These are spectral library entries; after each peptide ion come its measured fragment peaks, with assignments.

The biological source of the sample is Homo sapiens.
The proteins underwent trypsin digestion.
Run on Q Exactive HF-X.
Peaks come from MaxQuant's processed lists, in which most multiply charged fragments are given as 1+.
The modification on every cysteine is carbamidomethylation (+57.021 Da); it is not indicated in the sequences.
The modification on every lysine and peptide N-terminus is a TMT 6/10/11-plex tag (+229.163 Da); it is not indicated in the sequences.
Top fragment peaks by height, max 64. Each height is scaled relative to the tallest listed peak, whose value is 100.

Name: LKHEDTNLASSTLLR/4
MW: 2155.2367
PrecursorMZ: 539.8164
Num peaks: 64
102.055 6 E immonium
110.072 22 H immonium
120.081 12
143.118 4
158.093 3 y1-NH3+
169.098 3
173.150 3
175.119 18 y1+
188.160 3
230.171 100 tag ion
258.109 3
271.176 5 y2-NH3+
288.204 25 y2+
313.245 6
315.260 11 a1+
330.271 8
343.255 27 b1+
376.277 18
386.261 13
401.288 4 y3+
446.246 5
455.320 5
471.350 5
490.324 30
502.336 5 y4+
505.319 5
526.357 10
571.365 4
590.370 4
597.394 16
628.435 3
646.416 5
676.401 20 y6+
691.399 6
696.463 4
700.514 7 b2+
703.437 8
747.438 10 y7+
782.522 5
809.579 7 a3+
837.573 17 b3+
919.581 9
928.553 4
966.617 3 b4+
967.619 4 b4+ isotope
990.512 8
1048.625 6
1057.596 6 y10-H2O+
1078.706 7
1081.644 43 b5+
1133.689 5
1164.681 16 b6-H2O+
1166.807 4
1182.693 9 b6+
1268.741 12 a7+
1278.719 15 b7-H2O+
1296.735 48 b7+
1314.766 3
1347.772 5
1364.798 6
1460.852 5
1722.924 3
1880.047 8
2107.171 6
ID confidence: probable, 90%
Other contenders: LKHEDTNLASSTIIR (outside chance, 10%)

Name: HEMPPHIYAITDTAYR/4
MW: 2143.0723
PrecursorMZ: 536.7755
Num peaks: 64
101.071 3
102.055 5 E immonium
104.053 4 M immonium
110.072 36 H immonium
112.087 3 R-NH3 immonium
120.081 5
136.076 23 Y immonium
158.093 7 y1-NH3+
171.077 4
173.150 4
175.119 26 y1+
189.087 4 int(TD-CO)
195.088 3
206.093 3
207.114 4
207.125 7 int(PH-CO)
217.082 5 int(TD)
230.171 63 tag ion
235.119 5 int(PH)
248.181 4
248.640 5 b2++
270.109 3
289.163 9
301.245 14
304.178 12
321.157 10 y2-NH3+
329.240 29
338.183 11 y2+
343.255 4
346.266 4
367.230 8 b1+
372.282 10
376.277 19
400.277 100
409.220 14 y3+
438.268 10
473.332 17
496.273 16 b2+
509.341 48
510.269 28 y4+
528.326 6
571.368 3
625.296 16 y5+
627.314 65 b3+
724.366 40 b4+
726.344 12 y6+
821.419 7 b5+
872.599 8
904.535 4
914.489 3
930.484 47 a6+
958.479 92 b6+
971.668 6
1043.569 8 a7+
1071.564 21 b7+
1131.662 11
1135.736 6
1206.636 4 a8+
1234.628 15 b8+
1252.774 4
1306.666 7
1450.934 18
1453.943 33
1609.062 61
ID confidence: secure, 99%

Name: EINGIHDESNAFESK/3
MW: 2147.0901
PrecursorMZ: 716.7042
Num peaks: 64
102.055 2 E immonium
110.072 100 H immonium
120.081 6 F immonium
158.093 3
173.150 3
175.119 7
176.160 3
181.109 4
188.160 3
202.083 3 int(SN)
230.171 50 tag ion
245.078 3 int(DE)
253.094 35 int(HD)
273.120 3 int(SNA)
313.115 3
331.219 5 a1+
359.214 16 b1+
364.126 5 int(HDE-H2O)
376.277 23 y1+
382.138 7 int(HDE)
415.775 4
444.301 5 a2+
463.309 45 y2+
469.169 3 int(HDES)
472.298 11 b2+
574.342 7 y3-H2O+
586.342 18 b3+
592.352 34 y3+
615.369 6 a4+
643.363 78 b4+
654.250 3
711.426 3
728.453 40 a5+
739.421 36 y4+
756.448 74 b5+
810.459 17 y5+
865.512 7 a6+
893.507 33 b6+
924.502 10 y6+
937.551 4
991.515 5 b7-NH3+
1008.534 62 b7+
1011.534 11 y7+
1109.583 12 a8+
1122.563 3 y8-H2O+
1137.577 28 b8+
1140.579 6 y8+
1146.617 3
1196.615 3 a9+
1206.599 14 b9-H2O+
1224.609 11 b9+
1238.581 3 y9-NH3+
1255.602 7 y9+
1276.623 3
1293.637 4
1304.691 7
1310.658 4 a10+
1321.641 13
1338.651 16 b10+
1392.668 6 y10+
1407.734 3
1409.687 11 b11+
1432.979 10
1435.730 7
ID confidence: secure, 99%

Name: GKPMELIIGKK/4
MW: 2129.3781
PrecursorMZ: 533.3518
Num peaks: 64
102.055 3 E immonium
110.072 5
115.087 3
120.081 3
136.076 5
169.134 6
173.150 3
175.120 3
186.154 3
188.160 3
226.119 6
230.171 43 tag ion
248.182 3
266.151 6
284.161 3
355.162 3
358.144 4 int(PME)
376.277 12 y1+
395.194 3
471.229 3 int(PMEL)
487.325 3
490.334 3
526.320 7
552.336 4
554.315 6
598.341 3
616.457 17 a2+
633.433 6
636.440 4
644.451 12 b2+
687.426 3
726.485 3
746.517 6
749.525 3
790.557 11 y3+
823.538 21
844.551 4 a4+
872.545 4 b4+
903.642 13 y4+
948.502 3
952.582 3
973.593 7 a5+
1001.586 31 b5+
1016.727 7 y5+
1080.641 4
1086.679 5 a6+
1114.673 23 b6+
1129.811 6 y6+
1177.693 19
1199.762 4 a7+
1227.756 14 b7+
1258.856 3 y7+
1329.819 3
1340.843 3 b8+
1486.947 10 y9+
1745.106 6
1773.136 2
1816.139 21
1821.156 20
1902.232 6
1957.250 4
1973.266 34
1975.272 69
2130.392 100 parent+
ID confidence: secure, 99%